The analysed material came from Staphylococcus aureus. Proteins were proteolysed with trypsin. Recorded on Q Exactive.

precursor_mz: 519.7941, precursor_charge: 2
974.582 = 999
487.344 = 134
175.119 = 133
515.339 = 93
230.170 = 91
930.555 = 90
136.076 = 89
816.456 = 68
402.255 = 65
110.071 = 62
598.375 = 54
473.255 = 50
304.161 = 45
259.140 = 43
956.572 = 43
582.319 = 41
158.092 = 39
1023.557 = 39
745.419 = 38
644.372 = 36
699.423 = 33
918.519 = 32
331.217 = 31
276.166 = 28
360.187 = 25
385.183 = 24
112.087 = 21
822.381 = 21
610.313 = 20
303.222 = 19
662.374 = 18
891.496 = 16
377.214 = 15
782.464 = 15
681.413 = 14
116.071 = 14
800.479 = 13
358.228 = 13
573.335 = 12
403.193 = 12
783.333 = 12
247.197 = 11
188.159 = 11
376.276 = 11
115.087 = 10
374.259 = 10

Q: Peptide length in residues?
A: A total of 7 residues.

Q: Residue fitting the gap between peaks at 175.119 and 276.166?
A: Observed difference: 101.047. Matching residue: threonine (T). Residue mass: 101.048.

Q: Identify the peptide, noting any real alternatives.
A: [+229.1629]-TAIM[+15.9949]TTR
Certainty: 0.99
Lower-ranked matches: -

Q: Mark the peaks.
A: {"y1": 175.119, "y2": 276.166, "y3": 377.214, "b1": 331.217, "b2": 402.255, "b3": 515.339, "b4": 662.374, "y1-17": 158.092, "y2-17": 259.140, "y3-17": 360.187, "y5-64": 573.335, "y6-64": 644.372, "b4-64": 598.375, "b5-64": 699.423, "a1": 303.222, "a2": 374.259, "a3": 487.344, "imm R-17": 112.087, "intact tag": 230.170}

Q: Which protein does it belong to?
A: Glutamate racemase (murI, P63637), residues 101 to 107.